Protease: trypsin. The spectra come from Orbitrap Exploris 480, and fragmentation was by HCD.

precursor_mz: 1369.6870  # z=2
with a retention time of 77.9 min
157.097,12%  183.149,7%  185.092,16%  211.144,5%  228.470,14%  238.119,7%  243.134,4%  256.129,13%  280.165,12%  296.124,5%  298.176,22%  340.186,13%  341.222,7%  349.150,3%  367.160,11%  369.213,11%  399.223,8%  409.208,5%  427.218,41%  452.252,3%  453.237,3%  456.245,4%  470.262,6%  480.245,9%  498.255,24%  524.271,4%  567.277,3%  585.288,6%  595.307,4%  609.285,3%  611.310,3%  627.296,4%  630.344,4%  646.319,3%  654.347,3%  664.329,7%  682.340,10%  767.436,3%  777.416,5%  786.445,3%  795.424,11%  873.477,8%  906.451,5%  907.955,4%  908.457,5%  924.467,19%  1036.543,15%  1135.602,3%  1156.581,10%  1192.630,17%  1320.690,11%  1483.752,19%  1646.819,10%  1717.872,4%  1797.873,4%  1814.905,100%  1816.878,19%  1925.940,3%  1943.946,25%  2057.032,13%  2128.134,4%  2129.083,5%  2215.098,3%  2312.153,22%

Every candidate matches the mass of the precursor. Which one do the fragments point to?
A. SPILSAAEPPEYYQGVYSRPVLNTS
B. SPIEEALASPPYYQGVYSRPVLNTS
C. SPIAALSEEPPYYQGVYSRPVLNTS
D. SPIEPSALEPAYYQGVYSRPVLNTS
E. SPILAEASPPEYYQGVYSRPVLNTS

Pick D, SPIEPSALEPAYYQGVYSRPVLNTS.

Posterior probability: 0.99
Marked peaks: y6 = 630.34, y7 = 786.45, y8 = 873.48, y9 = 1036.54, y10 = 1135.60, y11 = 1192.63, y12 = 1320.69, y13 = 1483.75, y14 = 1646.82, y16 = 1814.91, y16++ = 907.96, y17 = 1943.95, y18 = 2057.03, y20 = 2215.10, y21 = 2312.15, y21++ = 1156.58, b2 = 185.09, b3 = 298.18, b4 = 427.22, b5 = 524.27, b7 = 682.34, b8 = 795.42, b9 = 924.47, y16-NH3 = 1797.87, y17-H2O = 1925.94, b3-H2O = 280.17, b4-H2O = 409.21, b7-H2O = 664.33, b8-H2O = 777.42, b9-H2O = 906.45, a2 = 157.10, a4 = 399.22, a7 = 654.35, PI-CO internal = 183.15, PI internal = 211.14, PSA-H2O internal = 238.12, IE internal = 243.13, PSA internal = 256.13, PIE internal = 340.19, YQG internal = 349.15, PSAL internal = 369.21, PSALE internal = 498.26, PIEPSA internal = 595.31, y16++ isotope = 908.46